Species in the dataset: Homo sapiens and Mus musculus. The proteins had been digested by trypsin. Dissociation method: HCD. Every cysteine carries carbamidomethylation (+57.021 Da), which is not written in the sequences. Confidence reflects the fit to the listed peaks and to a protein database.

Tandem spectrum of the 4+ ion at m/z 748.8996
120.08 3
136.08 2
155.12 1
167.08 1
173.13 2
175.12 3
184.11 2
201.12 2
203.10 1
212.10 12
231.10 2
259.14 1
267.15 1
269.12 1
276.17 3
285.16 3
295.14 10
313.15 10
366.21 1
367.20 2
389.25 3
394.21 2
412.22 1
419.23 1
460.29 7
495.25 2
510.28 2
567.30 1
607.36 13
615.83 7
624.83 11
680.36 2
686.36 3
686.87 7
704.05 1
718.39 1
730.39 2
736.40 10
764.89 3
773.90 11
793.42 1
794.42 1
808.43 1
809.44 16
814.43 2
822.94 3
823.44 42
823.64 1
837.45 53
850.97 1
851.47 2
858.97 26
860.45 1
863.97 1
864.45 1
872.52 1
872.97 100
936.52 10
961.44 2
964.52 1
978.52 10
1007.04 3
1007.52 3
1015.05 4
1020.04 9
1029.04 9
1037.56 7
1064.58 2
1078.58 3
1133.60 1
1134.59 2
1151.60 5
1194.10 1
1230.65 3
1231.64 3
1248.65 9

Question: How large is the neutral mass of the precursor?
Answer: With 1.00728 as the proton mass, (m/z − 1.00728) × 4 = 2991.569 Da.

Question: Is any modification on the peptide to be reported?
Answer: No modifications to list.

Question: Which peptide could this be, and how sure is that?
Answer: VSYRPTQVGRLDSSVVPNTVTEFAITR, probability 0.99

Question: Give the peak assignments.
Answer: imm. F at 120.08, imm. Y at 136.08, internal TV-CO at 173.13, y1 at 175.12, internal PN-CO at 184.11, internal TV at 201.12, internal TE-CO at 203.10, internal PN at 212.10, internal TE at 231.10, y2-NH3 at 259.14, y2 at 276.17, internal QVG at 285.16, internal PNT-H2O at 295.14, internal PNT at 313.15, y3 at 389.25, internal VPNT at 412.22, y7 2+ at 419.23, y4 at 460.29, y9-H2O 2+ at 510.28, y10-H2O 2+ at 567.30, y5 at 607.36, y11-H2O 2+ at 615.83, y11 2+ at 624.83, b19 3+ at 686.36, b12 2+ at 686.87, y6-H2O at 718.39, b13 2+ at 730.39, y6 at 736.40, b14-H2O 2+ at 764.89, b14 2+ at 773.90, b15 2+ at 823.44, y7 at 837.45, b16-H2O 2+ at 863.97, b16-NH3 2+ at 864.45, b16 2+ at 872.97, y8 at 936.52, b18 2+ at 978.52, b19-H2O 2+ at 1020.04, b19 2+ at 1029.04, y9 at 1037.56, b20 2+ at 1078.58, y10-H2O at 1133.60, y10-NH3 at 1134.59, y10 at 1151.60, y11-H2O at 1230.65, y11-NH3 at 1231.64, y11 at 1248.65

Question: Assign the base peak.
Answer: Ion: b16 2+. m/z: 872.97. Corresponds to the first 16 residues (VSYRPTQVGRLDSSVV), charge 2+.